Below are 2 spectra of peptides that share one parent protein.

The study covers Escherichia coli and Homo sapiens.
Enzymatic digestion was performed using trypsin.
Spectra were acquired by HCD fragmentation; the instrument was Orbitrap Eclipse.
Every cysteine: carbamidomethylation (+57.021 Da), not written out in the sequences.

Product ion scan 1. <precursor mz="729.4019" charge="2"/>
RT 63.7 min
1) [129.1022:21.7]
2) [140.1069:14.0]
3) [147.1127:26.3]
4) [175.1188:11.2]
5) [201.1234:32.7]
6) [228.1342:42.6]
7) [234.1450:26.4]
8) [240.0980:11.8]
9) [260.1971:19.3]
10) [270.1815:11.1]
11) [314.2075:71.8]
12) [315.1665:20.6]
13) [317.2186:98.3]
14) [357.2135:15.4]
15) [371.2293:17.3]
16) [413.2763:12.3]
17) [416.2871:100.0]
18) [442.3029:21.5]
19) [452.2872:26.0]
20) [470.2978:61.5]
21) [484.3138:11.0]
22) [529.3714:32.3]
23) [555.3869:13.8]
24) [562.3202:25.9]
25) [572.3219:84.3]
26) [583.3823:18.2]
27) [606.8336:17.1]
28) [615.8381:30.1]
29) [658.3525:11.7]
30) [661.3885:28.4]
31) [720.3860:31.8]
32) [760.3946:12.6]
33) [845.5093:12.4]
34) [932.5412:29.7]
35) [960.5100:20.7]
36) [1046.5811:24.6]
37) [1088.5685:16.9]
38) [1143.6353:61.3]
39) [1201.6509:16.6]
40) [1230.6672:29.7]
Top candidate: INSPNSK[Propionyl]VNTLSK, 0.90
What each peak is: 147.1127 [y1 +K], 234.1450 [y2 +S], 562.3202 [y5 +NTL], 661.3885 [y6 +V], 845.5093 [y7 +K[Propionyl]], 932.5412 [y8 +S], 1046.5811 [y9 +N], 1143.6353 [y10 +P], 572.3219 [y10++], 1230.6672 [y11 +S], 615.8381 [y11++], 228.1342 [b2 +IN], 315.1665 [b3 +S], 129.1022 [y1-H2O], 606.8336 [y11-H2O++], 201.1234 [internal LS], 371.2293 [internal SK[Propionyl]V]

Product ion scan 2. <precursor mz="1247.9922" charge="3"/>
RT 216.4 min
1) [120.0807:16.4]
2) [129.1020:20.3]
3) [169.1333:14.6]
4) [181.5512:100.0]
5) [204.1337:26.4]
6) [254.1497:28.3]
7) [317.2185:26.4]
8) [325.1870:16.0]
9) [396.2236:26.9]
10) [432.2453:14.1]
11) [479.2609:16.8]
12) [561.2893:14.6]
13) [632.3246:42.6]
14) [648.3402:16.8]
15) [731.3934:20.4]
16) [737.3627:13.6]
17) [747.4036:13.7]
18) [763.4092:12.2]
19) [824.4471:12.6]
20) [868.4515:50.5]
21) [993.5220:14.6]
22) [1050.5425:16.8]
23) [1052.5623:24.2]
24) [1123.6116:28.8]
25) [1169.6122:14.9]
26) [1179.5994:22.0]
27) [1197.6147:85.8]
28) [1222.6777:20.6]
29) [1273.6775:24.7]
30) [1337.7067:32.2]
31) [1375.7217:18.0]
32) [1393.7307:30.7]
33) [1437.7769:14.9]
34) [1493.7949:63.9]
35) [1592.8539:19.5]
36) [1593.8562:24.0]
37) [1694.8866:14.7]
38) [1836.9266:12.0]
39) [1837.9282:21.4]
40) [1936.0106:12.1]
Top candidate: KLDSLTTSFGFPVGAATLVDEVGVDVAK[Propionyl]HVAEDLGK, 0.90
What each peak is: 204.1337 [y2 +GK], 317.2185 [y3 +L], 432.2453 [y4 +D], 561.2893 [y5 +E], 632.3246 [y6 +A], 731.3934 [y7 +V], 868.4515 [y8 +H], 1052.5623 [y9 +K[Propionyl]], 1123.6116 [y10 +A], 1222.6777 [y11 +V], 1337.7067 [y12 +D], 1493.7949 [y14 +GV], 747.4036 [y14++], 1836.9266 [y17 +DEV], 1936.0106 [y18 +V], 993.5220 [b9], 1050.5425 [b10 +G], 1197.6147 [b11 +F], 1393.7307 [b13 +PV], 1592.8539 [b16 +GAA], 1437.7769 [b28++], 129.1020 [y1-H2O], 1179.5994 [b11-H2O], 1375.7217 [b13-H2O], 1169.6122 [a11], 254.1497 [internal PVG], 325.1870 [internal PVGA], 396.2236 [internal PVGAA], 120.0807 [imm. F], 1593.8562 [b16 13C], 1837.9282 [y17 13C]

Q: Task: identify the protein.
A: Trifunctional enzyme subunit alpha, mitochondrial (HADHA, P40939, Homo sapiens).

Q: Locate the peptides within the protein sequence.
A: INSPNSKVNTLSK (54-66), KLDSLTTSFGFPVGAATLVDEVGVDVAKHVAEDLGK (570-605).

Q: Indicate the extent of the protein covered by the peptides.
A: Residue count: 49 covered of 763 total (6%).